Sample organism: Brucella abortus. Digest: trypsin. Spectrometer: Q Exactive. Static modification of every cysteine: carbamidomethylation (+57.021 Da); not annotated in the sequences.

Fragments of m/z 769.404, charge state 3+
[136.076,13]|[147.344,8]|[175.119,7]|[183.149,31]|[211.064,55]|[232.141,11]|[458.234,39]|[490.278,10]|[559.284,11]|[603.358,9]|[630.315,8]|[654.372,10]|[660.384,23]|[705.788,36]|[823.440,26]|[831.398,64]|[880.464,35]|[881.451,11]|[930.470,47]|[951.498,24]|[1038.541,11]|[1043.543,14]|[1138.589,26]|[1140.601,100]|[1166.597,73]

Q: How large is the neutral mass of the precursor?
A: (m/z − 1.00728) × 3 = 2305.190 Da.

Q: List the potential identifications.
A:
1) RFSVIGYGASQPIVSNATPEGR (confidence 99%)

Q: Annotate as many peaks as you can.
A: y1 = 175.119 | y2 = 232.141 | y4 = 458.234 | y5 = 559.284 | y6 = 630.315 | y8 = 831.398 | y9 = 930.470 | y10 = 1043.543 | y11 = 1140.601 | b4 = 490.278 | b5 = 603.358 | b6 = 660.384 | b7 = 823.440 | b8 = 880.464 | b9 = 951.498 | b10 = 1038.541 | b11 = 1166.597 | imm Y = 136.076